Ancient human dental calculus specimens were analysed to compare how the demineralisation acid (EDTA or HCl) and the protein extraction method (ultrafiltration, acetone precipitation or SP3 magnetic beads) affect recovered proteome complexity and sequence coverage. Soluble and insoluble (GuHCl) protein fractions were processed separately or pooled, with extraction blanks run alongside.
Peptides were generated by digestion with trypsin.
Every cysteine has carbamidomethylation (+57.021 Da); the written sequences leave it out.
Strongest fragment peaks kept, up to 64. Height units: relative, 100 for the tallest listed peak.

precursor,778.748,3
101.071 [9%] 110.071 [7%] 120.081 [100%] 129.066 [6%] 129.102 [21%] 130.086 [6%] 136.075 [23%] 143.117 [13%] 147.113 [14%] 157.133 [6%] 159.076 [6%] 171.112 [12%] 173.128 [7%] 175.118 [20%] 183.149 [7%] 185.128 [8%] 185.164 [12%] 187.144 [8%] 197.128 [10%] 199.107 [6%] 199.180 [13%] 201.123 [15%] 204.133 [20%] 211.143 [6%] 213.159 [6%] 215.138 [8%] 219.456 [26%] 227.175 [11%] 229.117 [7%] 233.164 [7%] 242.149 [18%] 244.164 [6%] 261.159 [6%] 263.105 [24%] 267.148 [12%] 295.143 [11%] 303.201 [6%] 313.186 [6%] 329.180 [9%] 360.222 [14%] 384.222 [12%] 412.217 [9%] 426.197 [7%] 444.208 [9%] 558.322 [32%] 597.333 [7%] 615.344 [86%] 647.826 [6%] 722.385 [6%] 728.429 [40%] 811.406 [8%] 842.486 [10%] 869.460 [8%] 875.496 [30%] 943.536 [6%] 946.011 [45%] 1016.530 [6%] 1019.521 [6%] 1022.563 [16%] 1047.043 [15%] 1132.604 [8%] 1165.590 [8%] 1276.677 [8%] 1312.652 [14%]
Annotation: a2+ 101.07, F immonium 120.08, b2+ 129.07, y1-H2O+ 129.10, y1-NH3+ 130.09, int GL-CO 143.12, y1+ 147.11, int TG 159.08, int GL 171.11, int LS-CO 173.13, int PL-CO 183.15, int PT 199.11, int LS 201.12, y2+ 204.13, int PL 211.14, int FL-CO 233.16, b3+ 242.15, int FL 261.16, int FF-CO 267.15, int FF 295.14, y3+ 303.20, b4+ 329.18, y4+ 360.22, int PTGVG 412.22, b5-H2O+ 426.20, b5+ 444.21, y6+ 558.32, y7-H2O+ 597.33, y7+ 615.34, b13-H2O++ 647.83, y8+ 728.43, b8+ 811.41, y9+ 875.50, y18++ 946.01, y10+ 1022.56, y20++ 1047.04, b12+ 1165.59, b13+ 1312.65
Peptide: AGLSDPNRPLGSFFFLGPTGVGK (prob. 0.50); else AGLSDPNRPIGSFFFLGPTGVGK (prob. 0.50)
The I/L forms fit the peaks equally well.
Measured neutral mass: 2333.222 Da